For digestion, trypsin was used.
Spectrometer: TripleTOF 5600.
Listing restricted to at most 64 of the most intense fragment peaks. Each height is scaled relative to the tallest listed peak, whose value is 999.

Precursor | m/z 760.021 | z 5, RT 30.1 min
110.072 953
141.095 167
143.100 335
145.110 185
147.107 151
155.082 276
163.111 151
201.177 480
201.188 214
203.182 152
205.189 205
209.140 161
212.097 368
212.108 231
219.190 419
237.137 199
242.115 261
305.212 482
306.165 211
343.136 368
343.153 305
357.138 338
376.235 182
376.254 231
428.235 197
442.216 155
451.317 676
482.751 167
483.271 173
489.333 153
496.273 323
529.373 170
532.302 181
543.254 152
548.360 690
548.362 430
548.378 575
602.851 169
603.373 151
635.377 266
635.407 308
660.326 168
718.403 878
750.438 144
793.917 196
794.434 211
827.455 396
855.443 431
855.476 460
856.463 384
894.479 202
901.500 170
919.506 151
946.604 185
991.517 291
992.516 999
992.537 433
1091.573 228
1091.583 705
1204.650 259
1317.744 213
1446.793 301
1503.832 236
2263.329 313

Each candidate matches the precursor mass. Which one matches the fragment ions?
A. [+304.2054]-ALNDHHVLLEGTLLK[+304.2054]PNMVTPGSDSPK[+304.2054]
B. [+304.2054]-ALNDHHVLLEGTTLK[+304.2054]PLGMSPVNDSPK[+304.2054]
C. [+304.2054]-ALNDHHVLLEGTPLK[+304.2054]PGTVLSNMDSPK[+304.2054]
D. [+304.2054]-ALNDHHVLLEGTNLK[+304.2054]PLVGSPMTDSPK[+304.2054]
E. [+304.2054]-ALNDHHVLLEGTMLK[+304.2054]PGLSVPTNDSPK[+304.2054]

A, sequence [+304.2054]-ALNDHHVLLEGTLLK[+304.2054]PNMVTPGSDSPK[+304.2054].

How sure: firm, 99%
Marked peaks: b6 (992.516) | imm H (110.072) | b4 (718.403) | b7 (1091.583) | y1 (451.317) | y2 (548.378) | tag ion (305.212) | b5 (855.476) | int PGSD (357.138) | y7²⁺ (496.273) | b15 (2263.329) | y3 (635.407) | b10 (1446.793) | y7 (991.517) | int PG (155.082) | int PGS (242.115) | b8 (1204.650) | b11 (1503.832) | b1 (376.254) | b9 (1317.744) | b12-NH3²⁺ (794.434) | y6 (894.479) | b5²⁺ (428.235) | b8²⁺ (602.851) | b2 (489.333) | b3 (603.373) | y4 (750.438)